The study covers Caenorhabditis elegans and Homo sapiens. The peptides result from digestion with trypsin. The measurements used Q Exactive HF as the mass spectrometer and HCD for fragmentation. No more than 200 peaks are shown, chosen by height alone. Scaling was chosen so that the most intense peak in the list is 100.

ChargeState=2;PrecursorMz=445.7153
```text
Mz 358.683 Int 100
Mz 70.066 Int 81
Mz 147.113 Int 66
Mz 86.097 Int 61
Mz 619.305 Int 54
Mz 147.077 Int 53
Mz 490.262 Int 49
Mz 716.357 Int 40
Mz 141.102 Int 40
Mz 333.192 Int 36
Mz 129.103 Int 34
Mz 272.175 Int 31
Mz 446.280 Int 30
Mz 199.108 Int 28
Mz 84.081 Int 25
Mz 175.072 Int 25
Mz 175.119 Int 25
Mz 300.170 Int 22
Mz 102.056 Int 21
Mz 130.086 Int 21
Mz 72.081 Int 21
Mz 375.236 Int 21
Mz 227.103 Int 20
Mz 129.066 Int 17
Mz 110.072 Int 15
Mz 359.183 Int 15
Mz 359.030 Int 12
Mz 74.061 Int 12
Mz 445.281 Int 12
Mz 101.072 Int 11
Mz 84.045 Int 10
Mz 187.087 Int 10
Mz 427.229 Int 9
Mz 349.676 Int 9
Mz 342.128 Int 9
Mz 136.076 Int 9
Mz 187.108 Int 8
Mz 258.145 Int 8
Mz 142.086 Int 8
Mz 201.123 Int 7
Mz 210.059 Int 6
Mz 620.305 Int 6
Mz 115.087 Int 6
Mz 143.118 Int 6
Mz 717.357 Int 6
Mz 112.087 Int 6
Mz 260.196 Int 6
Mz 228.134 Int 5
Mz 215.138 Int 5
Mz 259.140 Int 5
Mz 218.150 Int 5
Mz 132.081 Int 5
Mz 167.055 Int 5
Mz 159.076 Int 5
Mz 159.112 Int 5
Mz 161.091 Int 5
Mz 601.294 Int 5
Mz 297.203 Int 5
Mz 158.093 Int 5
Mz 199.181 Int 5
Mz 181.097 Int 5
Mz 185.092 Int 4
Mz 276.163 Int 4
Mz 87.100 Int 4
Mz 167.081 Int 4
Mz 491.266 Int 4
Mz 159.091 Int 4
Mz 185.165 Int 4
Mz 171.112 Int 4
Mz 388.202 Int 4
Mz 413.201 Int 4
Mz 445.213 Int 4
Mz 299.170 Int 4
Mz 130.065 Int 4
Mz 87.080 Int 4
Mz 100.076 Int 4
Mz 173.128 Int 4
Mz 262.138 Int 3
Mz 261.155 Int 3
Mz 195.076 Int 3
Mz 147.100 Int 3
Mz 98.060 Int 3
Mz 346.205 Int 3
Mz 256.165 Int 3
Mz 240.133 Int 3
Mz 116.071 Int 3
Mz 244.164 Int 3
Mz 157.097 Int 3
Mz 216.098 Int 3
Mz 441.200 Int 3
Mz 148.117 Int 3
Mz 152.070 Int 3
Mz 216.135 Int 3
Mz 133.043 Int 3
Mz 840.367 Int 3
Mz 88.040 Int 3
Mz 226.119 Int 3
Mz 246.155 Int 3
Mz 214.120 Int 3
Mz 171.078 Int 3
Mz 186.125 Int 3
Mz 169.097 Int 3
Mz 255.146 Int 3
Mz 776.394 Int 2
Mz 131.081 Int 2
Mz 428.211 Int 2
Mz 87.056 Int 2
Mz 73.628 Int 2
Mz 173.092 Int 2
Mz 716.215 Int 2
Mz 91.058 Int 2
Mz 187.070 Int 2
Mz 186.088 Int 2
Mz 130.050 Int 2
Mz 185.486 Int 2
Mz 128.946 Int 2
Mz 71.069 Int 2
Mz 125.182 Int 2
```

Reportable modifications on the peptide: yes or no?
No, none.

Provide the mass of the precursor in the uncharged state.
Taking the proton mass 1.00728 off the m/z and then multiplying by 2 gives 889.416 Da.

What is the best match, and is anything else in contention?
SSPEDVTR
Certainty: 99%

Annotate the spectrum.
70.07 immonium P, 71.07 immonium P M+1, 72.08 immonium V, 74.06 immonium T, 84.05 immonium E-H2O, 88.04 immonium D, 102.06 immonium E, 112.09 immonium R-NH3, 147.08 a2, 158.09 y1-NH3, 175.07 b2, 175.12 y1, 259.14 y2-NH3, 342.13 PED internal, 349.68 y6-H2O²⁺, 358.68 y6²⁺, 359.18 y6²⁺ M+1, 375.24 y3, 441.20 PEDV internal, 490.26 y4, 491.27 y4 M+1, 601.29 y5-H2O, 619.31 y5, 620.31 y5 M+1, 716.36 y6, 717.36 y6 M+1